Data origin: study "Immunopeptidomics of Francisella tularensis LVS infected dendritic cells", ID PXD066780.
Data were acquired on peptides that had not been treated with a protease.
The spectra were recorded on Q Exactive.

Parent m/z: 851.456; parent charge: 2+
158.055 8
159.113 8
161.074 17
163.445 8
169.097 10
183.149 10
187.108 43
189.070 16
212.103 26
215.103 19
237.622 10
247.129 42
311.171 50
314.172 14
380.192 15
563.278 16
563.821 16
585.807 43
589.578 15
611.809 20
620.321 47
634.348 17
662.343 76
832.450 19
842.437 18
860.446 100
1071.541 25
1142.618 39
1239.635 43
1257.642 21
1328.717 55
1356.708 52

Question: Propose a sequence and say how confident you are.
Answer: GMAFRVPTPNVSVVDL (near certain)

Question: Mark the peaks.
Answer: b8 (860.446), b6 (662.343), a13 (1328.717), b13 (1356.708), int(PNV) (311.171), b12-H2O^2 (620.321), b12-H2O (1239.635), b11^2 (585.807), int(VS) (187.108), y2 (247.129), int(PN) (212.103), b10 (1071.541), b12 (1257.642), int(VD) (215.103), a8 (832.450), a2 (161.074), a6 (634.348), b2 (189.070), b5 (563.278), int(VVD) (314.172), int(VS-H2O) (169.097), int(VS-CO) (159.113)

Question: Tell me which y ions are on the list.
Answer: y2.

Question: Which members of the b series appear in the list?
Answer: b2, b5, b6, b8, b10, b11, b12 and b13.

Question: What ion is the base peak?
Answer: m/z 860.446 is identified as b8, representing the first 8 residues (GMAFRVPT), charge 1+.

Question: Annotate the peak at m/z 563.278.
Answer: The peak at m/z 563.278 is b5: the first 5 residues (GMAFR), charge 1+.